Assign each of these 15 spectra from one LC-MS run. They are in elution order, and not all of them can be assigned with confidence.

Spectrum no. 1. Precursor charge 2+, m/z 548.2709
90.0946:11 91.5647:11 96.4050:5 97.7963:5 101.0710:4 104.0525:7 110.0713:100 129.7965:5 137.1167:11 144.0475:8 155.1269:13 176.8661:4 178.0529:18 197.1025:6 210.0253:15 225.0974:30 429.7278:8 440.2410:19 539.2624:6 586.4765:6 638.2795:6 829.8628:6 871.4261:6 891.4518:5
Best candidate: HSLSGSSPGMK(+8.01)
Probability: 60%
Measured neutral mass: 1094.527 Da
Fragment matches: [(155.1269, "y1 +K(+8.01)"), (440.2410, "y4 +PGM"), (871.4261, "y9"), (225.0974, "b2 +HS"), (137.1167, "y1-H2O"), (638.2795, "b7-H2O"), (197.1025, "a2"), (539.2624, "parent-H2O++"), (104.0525, "imm M"), (110.0713, "imm H")]

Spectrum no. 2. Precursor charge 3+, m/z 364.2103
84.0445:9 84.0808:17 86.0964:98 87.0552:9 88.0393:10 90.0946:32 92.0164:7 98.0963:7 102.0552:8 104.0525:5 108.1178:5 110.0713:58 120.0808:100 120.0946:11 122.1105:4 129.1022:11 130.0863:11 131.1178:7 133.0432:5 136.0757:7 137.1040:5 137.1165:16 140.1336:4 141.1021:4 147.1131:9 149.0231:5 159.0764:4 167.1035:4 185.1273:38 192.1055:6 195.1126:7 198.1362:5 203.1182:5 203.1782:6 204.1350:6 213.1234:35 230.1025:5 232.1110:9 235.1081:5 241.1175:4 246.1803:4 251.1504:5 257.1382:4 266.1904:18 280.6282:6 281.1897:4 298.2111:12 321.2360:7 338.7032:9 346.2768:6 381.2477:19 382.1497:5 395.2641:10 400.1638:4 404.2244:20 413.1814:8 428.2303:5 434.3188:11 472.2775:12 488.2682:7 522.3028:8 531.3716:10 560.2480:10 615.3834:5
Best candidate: K(+8.01)FMR(+10.01)DPIR(+10.01)
Probability: 45%
Measured neutral mass: 1089.609 Da
Fragment matches: [(185.1273, "y1 +R(+10.01)"), (298.2111, "y2 +I"), (395.2641, "y3 +P"), (198.1362, "y3++"), (338.7032, "y5++ +R(+10.01)D"), (404.2244, "y6++ +M"), (413.1814, "MR(+10.01)D internal"), (86.0964, "imm L/I"), (88.0393, "imm D"), (104.0525, "imm M"), (120.0808, "imm F")]

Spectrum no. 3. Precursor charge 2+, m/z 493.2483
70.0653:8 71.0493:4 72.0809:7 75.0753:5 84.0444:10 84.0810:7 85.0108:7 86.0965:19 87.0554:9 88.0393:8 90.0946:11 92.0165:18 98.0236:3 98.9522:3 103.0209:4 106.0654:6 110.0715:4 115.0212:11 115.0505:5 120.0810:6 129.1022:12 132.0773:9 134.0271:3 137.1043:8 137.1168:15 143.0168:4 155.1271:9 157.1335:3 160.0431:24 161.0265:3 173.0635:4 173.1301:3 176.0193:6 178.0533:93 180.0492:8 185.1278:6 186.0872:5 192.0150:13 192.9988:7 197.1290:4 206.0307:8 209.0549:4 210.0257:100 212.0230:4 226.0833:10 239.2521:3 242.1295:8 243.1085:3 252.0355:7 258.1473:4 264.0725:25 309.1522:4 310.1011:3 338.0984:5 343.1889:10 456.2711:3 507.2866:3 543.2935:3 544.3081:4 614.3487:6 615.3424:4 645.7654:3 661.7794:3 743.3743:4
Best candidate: NQEASLGMK(+8.01)
Probability: 55%
Measured neutral mass: 984.482 Da
Fragment matches: [(155.1271, "y1 +K(+8.01)"), (343.1889, "y3 +GM"), (456.2711, "y4 +L"), (614.3487, "y6 +AS"), (743.3743, "y7 +E"), (243.1085, "b2 +NQ"), (137.1168, "y1-H2O"), (226.0833, "b2-NH3"), (87.0554, "a1"), (84.0444, "imm E-H2O"), (86.0965, "imm L/I")]

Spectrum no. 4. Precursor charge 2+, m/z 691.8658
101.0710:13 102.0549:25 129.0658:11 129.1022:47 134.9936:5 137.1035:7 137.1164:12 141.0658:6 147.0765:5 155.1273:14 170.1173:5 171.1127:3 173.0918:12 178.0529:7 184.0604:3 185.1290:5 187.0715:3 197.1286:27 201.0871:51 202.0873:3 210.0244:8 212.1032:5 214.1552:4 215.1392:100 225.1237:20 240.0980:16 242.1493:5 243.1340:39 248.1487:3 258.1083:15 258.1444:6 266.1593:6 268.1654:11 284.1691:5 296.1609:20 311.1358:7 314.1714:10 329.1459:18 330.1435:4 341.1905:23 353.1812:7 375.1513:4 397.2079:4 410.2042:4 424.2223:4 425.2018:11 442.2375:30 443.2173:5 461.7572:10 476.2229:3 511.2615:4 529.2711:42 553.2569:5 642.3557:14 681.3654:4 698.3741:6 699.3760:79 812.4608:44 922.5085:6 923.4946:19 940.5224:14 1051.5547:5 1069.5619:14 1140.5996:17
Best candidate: ELAEQLGLSTGEK(+8.01)
Probability: 99%
Intensity explained: 78%
Bond coverage: 11 of 12
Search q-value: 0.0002
Measured neutral mass: 1381.717 Da
Order taken from the database: E1-L2
Fragment matches: [(155.1273, "y1 +K(+8.01)"), (284.1691, "y2 +E"), (341.1905, "y3 +G"), (442.2375, "y4 +T"), (529.2711, "y5 +S"), (642.3557, "y6 +L"), (699.3760, "y7 +G"), (812.4608, "y8 +L"), (940.5224, "y9 +Q"), (1069.5619, "y10 +E"), (1140.5996, "y11 +A"), (243.1340, "b2 +EL"), (314.1714, "b3 +A"), (443.2173, "b4 +E"), (137.1164, "y1-H2O"), (266.1593, "y2-H2O"), (511.2615, "y5-H2O"), (681.3654, "y7-H2O"), (922.5085, "y9-H2O"), (461.7572, "y9-H2O++"), (1051.5547, "y10-H2O"), (225.1237, "b2-H2O"), (296.1609, "b3-H2O"), (425.2018, "b4-H2O"), (553.2569, "b5-H2O"), (102.0549, "a1"), (215.1392, "a2"), (171.1127, "LG internal"), (173.0918, "AE-CO internal"), (185.1290, "LA internal"), (187.0715, "GE internal"), (201.0871, "AE internal"), (214.1552, "QL-CO internal"), (240.0980, "EQ-H2O internal"), (242.1493, "QL internal"), (258.1083, "EQ internal"), (258.1444, "GLS internal"), (311.1358, "AEQ-H2O internal"), (329.1459, "AEQ internal"), (375.1513, "STGE internal"), (101.0710, "imm Q")]

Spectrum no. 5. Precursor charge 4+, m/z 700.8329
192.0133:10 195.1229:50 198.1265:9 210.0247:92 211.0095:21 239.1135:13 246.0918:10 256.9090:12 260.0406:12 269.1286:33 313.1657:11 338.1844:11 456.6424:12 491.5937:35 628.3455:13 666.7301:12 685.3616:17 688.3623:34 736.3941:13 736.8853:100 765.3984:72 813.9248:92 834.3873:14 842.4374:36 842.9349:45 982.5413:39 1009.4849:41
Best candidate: EK(+8.01)ETNDDNYGPGPSLR(+10.01)PPNVAC(+57.02)WR(+10.01)
Probability: 90%
Intensity explained: 53%
Bond coverage: 6 of 23
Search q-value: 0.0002
Measured neutral mass: 2799.302 Da
Order taken from the database: E1-Y9, S14-R16, P17-R24
Fragment matches: [(1009.4849, "y8"), (688.3623, "y11++ +SLR(+10.01)"), (736.8853, "y12++ +P"), (491.5937, "y12+++"), (765.3984, "y13++ +G"), (813.9248, "y14++ +P"), (842.4374, "y15++ +G"), (842.9349, "y15++ isotope")]

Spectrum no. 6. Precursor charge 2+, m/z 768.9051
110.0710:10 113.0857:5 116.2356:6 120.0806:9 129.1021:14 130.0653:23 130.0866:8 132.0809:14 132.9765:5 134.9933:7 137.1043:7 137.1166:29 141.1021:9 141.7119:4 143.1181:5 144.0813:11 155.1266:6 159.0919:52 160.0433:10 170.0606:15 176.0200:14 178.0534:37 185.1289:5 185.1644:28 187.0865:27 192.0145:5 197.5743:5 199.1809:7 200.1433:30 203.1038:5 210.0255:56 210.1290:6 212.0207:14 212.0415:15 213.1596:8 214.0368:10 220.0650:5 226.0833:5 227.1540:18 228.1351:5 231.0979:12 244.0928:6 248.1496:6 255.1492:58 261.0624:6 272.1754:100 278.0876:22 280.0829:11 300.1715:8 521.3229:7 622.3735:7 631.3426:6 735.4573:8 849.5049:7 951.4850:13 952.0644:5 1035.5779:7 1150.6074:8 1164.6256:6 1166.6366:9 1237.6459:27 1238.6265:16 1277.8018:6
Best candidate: WISDWNLTTEK(+8.01)K(+8.01)
Probability: 98%
Intensity explained: 29%
Bond coverage: 8 of 11
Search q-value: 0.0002
Measured neutral mass: 1535.796 Da
Order taken from the database: W1-I2, T9-K11
Fragment matches: [(155.1266, "y1 +K(+8.01)"), (521.3229, "y4 +TEK(+8.01)"), (622.3735, "y5 +T"), (735.4573, "y6 +L"), (849.5049, "y7 +N"), (1035.5779, "y8 +W"), (1150.6074, "y9 +D"), (1237.6459, "y10 +S"), (300.1715, "b2 +WI"), (137.1166, "y1-H2O"), (272.1754, "a2"), (159.0919, "imm W")]

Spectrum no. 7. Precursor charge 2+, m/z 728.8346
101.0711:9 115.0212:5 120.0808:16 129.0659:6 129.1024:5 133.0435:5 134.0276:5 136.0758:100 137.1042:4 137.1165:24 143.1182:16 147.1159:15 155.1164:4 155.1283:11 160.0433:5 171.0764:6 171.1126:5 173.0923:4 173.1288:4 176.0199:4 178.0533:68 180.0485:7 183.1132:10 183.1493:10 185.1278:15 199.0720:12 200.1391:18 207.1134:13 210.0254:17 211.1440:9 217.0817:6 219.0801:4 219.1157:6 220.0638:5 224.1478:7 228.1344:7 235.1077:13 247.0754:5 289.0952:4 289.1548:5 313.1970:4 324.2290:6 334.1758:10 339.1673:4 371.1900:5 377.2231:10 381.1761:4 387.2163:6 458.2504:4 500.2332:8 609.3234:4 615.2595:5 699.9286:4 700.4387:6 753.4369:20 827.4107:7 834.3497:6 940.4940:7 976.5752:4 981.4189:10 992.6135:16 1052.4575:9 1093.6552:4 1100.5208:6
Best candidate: GLYAAFDC(+57.02)TATMK(+8.01)
Probability: 75%
Measured neutral mass: 1455.655 Da
Fragment matches: [(155.1283, "y1 +K(+8.01)"), (387.2163, "y3 +TM"), (458.2504, "y4 +A"), (834.3497, "y7 +DC(+57.02)T"), (981.4189, "y8 +F"), (1052.4575, "y9 +A"), (171.1126, "b2 +GL"), (334.1758, "b3 +Y"), (137.1165, "y1-H2O"), (143.1182, "a2"), (120.0808, "imm F"), (133.0435, "imm C(cam)"), (136.0758, "imm Y")]

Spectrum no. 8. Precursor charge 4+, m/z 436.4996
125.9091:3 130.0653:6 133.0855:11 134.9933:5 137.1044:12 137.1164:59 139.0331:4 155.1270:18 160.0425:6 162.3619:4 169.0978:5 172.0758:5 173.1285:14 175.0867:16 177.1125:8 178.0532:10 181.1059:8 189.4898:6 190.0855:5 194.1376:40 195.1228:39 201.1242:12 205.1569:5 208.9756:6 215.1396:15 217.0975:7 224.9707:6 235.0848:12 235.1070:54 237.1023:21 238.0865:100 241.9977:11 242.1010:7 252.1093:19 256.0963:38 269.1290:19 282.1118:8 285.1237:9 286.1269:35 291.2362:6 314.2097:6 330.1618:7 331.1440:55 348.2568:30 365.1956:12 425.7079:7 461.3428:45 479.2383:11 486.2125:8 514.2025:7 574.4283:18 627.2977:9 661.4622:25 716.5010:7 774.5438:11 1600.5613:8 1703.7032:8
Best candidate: DFNHINVELSLLGK(+8.01)K(+8.01)
Probability: 99%
Intensity explained: 34%
Bond coverage: 9 of 14
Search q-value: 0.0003
Measured neutral mass: 1741.969 Da
Order taken from the database: D1-H4, N6-E8
Fragment matches: [(155.1270, "y1 +K(+8.01)"), (291.2362, "y2 +K(+8.01)"), (348.2568, "y3 +G"), (461.3428, "y4 +L"), (574.4283, "y5 +L"), (661.4622, "y6 +S"), (774.5438, "y7 +L"), (514.2025, "b4"), (627.2977, "b5 +I"), (137.1164, "y1-H2O"), (235.1070, "a2"), (486.2125, "a4"), (314.2097, "LSL internal"), (365.1956, "NHI internal"), (479.2383, "NHIN internal")]

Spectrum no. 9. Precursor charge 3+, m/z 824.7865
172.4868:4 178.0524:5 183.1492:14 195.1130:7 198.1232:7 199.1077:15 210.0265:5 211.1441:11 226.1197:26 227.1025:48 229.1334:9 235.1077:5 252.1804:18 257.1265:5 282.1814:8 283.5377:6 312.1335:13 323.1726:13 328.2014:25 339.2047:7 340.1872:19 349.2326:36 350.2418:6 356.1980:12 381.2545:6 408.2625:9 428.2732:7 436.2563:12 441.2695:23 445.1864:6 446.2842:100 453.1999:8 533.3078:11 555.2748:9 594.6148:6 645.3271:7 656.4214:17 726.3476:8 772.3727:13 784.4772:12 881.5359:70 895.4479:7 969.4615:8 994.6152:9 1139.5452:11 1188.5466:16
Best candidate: GIPLATGDTSPEPELLPGAPLPPPK(+8.01)
Probability: 90%
Intensity explained: 75%
Bond coverage: 9 of 24
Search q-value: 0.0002
Measured neutral mass: 2471.338 Da
Order taken from the database: G1-L4, A5-E12, P13-L15, G18-A19, P20-L21, P24-K25
Fragment matches: [(252.1804, "y2 +PK(+8.01)"), (349.2326, "y3 +P"), (446.2842, "y4 +P"), (656.4214, "y6 +PL"), (784.4772, "y8 +GA"), (881.5359, "y9 +P"), (441.2695, "y9++"), (994.6152, "y10 +L"), (381.2545, "b4"), (1139.5452, "b12"), (428.2732, "y4-H2O"), (895.4479, "b10-H2O"), (183.1492, "IP-CO internal"), (195.1130, "PP internal"), (199.1077, "PE-CO internal"), (211.1441, "IP internal"), (226.1197, "PGA internal"), (227.1025, "PE internal"), (282.1814, "PLA internal"), (323.1726, "PGAP internal"), (339.2047, "LPGA internal"), (340.1872, "PEL internal"), (436.2563, "PGAPL internal"), (453.1999, "PEPE internal"), (533.3078, "PGAPLP internal"), (555.2748, "PLATGD internal")]

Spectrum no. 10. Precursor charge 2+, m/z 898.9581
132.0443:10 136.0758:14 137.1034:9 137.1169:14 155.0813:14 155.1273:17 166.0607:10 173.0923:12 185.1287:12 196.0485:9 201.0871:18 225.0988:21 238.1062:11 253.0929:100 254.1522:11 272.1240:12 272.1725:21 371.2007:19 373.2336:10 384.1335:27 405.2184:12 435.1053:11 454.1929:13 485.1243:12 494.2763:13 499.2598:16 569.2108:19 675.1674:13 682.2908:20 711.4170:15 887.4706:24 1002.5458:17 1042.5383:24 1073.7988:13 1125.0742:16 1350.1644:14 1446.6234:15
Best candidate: DHMGQLLYQLVQSEK(+8.01)
Probability: 99%
Intensity explained: 47%
Bond coverage: 9 of 14
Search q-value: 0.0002
Measured neutral mass: 1795.902 Da
Order taken from the database: D1-H2, G4-Q5, Y8-Q9, L10-V11, S13-E14
Fragment matches: [(155.1273, "y1 +K(+8.01)"), (371.2007, "y3 +SE"), (499.2598, "y4 +Q"), (711.4170, "y6 +LV"), (1002.5458, "y8 +YQ"), (253.0929, "b2 +DH"), (384.1335, "b3 +M"), (569.2108, "b5 +GQ"), (682.2908, "b6 +L"), (137.1169, "y1-H2O"), (225.0988, "a2"), (136.0758, "imm Y")]

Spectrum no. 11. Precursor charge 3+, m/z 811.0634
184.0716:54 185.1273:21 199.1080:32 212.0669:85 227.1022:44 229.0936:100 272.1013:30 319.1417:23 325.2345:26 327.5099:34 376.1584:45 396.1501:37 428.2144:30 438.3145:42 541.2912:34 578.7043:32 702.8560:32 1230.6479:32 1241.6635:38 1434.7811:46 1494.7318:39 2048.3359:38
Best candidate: NNFSDTGNFGFGIQEHIDLGIK(+8.01)
Probability: 60%
Measured neutral mass: 2430.168 Da
Fragment matches: [(325.2345, "y3 +GIK(+8.01)"), (438.3145, "y4 +L"), (1434.7811, "y13"), (229.0936, "b2 +NN"), (376.1584, "b3 +F"), (212.0669, "b2-NH3"), (319.1417, "GNF internal"), (428.2144, "GIQE internal")]

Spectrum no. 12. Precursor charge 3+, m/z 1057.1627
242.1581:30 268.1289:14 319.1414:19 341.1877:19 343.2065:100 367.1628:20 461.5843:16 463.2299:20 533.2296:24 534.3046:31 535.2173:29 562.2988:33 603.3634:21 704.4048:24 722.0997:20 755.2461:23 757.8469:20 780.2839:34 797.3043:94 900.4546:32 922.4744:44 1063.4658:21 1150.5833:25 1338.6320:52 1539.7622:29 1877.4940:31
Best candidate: FGNSEFDPPGPNVATTTVSDDVSMTFITSK(+8.01)
Probability: 90%
Intensity explained: 63%
Bond coverage: 9 of 29
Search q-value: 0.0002
Measured neutral mass: 3168.466 Da
Order taken from the database: F1-N3, S4-E5, F6-D7, P8-V18, S19-V22, S23-M24, F26-I27, S29-K30
Fragment matches: [(242.1581, "y2 +SK(+8.01)"), (343.2065, "y3 +T"), (603.3634, "y5 +FI"), (704.4048, "y6 +T"), (922.4744, "y8 +SM"), (1338.6320, "y12"), (319.1414, "b3 +FGN"), (535.2173, "b5 +SE"), (797.3043, "b7 +FD"), (780.2839, "b7-NH3"), (367.1628, "DPPG internal"), (463.2299, "PPGPN internal"), (562.2988, "PPGPNV internal")]

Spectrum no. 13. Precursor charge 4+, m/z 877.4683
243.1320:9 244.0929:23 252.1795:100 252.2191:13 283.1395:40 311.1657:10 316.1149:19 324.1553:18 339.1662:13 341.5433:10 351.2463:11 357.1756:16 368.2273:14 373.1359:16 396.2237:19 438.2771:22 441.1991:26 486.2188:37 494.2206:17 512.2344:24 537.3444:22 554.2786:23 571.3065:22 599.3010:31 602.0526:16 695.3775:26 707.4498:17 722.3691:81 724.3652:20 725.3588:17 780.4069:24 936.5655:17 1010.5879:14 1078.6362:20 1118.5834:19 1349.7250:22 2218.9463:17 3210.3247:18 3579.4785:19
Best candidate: GGEELLPPESTPIPANLSQNLEAAAATQVAVSVPK(+8.01)
Probability: 90%
Intensity explained: 56%
Bond coverage: 12 of 34
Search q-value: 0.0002
Measured neutral mass: 3505.844 Da
Order taken from the database: G1-E3, P7-L21, E22-A24, T27-Q28, V29-A30, P34-K35
Fragment matches: [(252.1795, "y2 +PK(+8.01)"), (351.2463, "y3 +V"), (438.2771, "y4 +S"), (537.3444, "y5 +V"), (707.4498, "y7 +VA"), (936.5655, "y9 +TQ"), (1078.6362, "y11 +AA"), (1349.7250, "y14 +EAA"), (244.0929, "b3 +GGE"), (373.1359, "b4 +E"), (486.2188, "b5 +L"), (599.3010, "b6 +L"), (571.3065, "a6"), (283.1395, "PAN internal"), (316.1149, "GEE internal"), (324.1553, "PPE internal"), (339.1662, "NLE-H2O internal"), (357.1756, "NLE internal"), (396.2237, "IPAN internal"), (512.2344, "PPEST internal")]

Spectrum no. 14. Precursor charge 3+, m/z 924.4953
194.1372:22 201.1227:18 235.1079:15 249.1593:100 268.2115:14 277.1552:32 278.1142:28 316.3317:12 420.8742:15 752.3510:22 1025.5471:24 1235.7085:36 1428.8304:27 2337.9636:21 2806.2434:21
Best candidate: LYYNLDDIAYVGK(+8.01)PLVDIETEALK(+8.01)
Probability: 60%
Measured neutral mass: 2770.464 Da
Fragment matches: [(268.2115, "y2 +LK(+8.01)"), (1235.7085, "y11"), (1428.8304, "y13 +GK(+8.01)"), (277.1552, "b2 +LY"), (249.1593, "a2"), (194.1372, "GK(+8.01) internal"), (235.1079, "AY internal"), (278.1142, "YN internal")]

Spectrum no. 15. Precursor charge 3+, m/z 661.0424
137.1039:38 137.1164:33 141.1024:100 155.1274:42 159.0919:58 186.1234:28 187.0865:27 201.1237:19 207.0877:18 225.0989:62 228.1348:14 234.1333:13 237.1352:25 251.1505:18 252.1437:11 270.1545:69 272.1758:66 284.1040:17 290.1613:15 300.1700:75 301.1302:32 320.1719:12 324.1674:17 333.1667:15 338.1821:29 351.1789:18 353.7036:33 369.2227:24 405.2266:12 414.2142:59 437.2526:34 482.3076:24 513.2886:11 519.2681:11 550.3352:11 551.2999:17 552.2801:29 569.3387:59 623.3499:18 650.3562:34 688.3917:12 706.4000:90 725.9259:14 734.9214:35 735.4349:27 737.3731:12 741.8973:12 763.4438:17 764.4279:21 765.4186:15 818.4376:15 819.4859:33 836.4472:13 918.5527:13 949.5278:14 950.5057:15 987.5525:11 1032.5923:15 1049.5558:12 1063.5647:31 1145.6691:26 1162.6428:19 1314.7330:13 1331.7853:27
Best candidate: IWNVHSVLNVLHSLVDK(+8.01)
Probability: 99%
Intensity explained: 72%
Bond coverage: 16 of 16
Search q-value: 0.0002
Measured neutral mass: 1980.105 Da
Order taken from the database: none
Fragment matches: [(155.1274, "y1 +K(+8.01)"), (270.1545, "y2 +D"), (369.2227, "y3 +V"), (482.3076, "y4 +L"), (569.3387, "y5 +S"), (706.4000, "y6 +H"), (353.7036, "y6++"), (819.4859, "y7 +L"), (918.5527, "y8 +V"), (1032.5923, "y9 +N"), (1145.6691, "y10 +L"), (1331.7853, "y12 +SV"), (734.9214, "y13++ +H"), (623.3499, "y16+++ +WNV"), (300.1700, "b2 +IW"), (414.2142, "b3 +N"), (513.2886, "b4 +V"), (737.3731, "b6 +HS"), (836.4472, "b7 +V"), (949.5278, "b8 +L"), (1063.5647, "b9 +N"), (1162.6428, "b10 +V"), (137.1164, "y1-H2O"), (252.1437, "y2-H2O"), (688.3917, "y6-H2O"), (725.9259, "y13-H2O++"), (818.4376, "b7-H2O"), (741.8973, "b13-NH3++"), (272.1758, "a2"), (201.1237, "SL internal"), (207.0877, "HS-H2O internal"), (225.0989, "HS internal"), (228.1348, "LN internal"), (237.1352, "VH internal"), (251.1505, "LH internal"), (301.1302, "WN internal"), (320.1719, "LHS-H2O internal"), (324.1674, "VHS internal"), (338.1821, "LHS internal"), (351.1789, "NVH internal"), (437.2526, "HSVL internal"), (159.0919, "imm W")]

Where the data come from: The sample is from Homo sapiens. SILAC labelling (light naive, heavy SBP-eIF4A1); streptavidin pulldown from lysates; pulldowns pooled; LC-MS/MS on Q Exactive. Sample conditions: strain: HEK293; material: cells; extract: streptavidin pulldown; silac mix: light naive cells vs heavy SBP-tagged eIF4A1-expressing cells. Protein digestion was performed with trypsin. Acquired on Q Exactive.